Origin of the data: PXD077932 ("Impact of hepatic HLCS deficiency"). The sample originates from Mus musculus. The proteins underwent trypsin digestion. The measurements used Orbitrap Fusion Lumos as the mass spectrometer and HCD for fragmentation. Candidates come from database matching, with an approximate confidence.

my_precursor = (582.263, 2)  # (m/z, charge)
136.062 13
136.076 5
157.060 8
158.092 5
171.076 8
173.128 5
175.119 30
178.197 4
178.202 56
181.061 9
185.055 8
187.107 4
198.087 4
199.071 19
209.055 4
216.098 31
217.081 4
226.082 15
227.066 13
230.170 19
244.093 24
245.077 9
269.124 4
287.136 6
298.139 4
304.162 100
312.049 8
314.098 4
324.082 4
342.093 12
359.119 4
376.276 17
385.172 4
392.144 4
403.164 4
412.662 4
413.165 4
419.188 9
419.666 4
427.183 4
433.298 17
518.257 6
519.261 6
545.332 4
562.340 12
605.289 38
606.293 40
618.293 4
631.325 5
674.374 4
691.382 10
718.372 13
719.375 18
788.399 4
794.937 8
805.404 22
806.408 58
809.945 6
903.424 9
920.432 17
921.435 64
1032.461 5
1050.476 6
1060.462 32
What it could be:
#1 NEDSLSVDER (prob. 99%)
Modified residues: none | Elemental formula: C45H74N14O22 | Matched intensity: 38% | Bonds covered: 8 of 9 | Protein: Complement component C6 (C6, E9Q6D8)
Interpreted peaks: 175.119: y1 | 304.162: y2 | 419.188: y3 | 518.257: y4 | 605.289: y5 | 718.372: y6 | 805.404: y7 | 920.432: y8 | 244.093: b2 | 359.119: b3 | 158.092: y1-NH3 | 287.136: y2-NH3 | 226.082: b2-H2O | 227.066: b2-NH3 | 342.093: b3-NH3 | 216.098: a2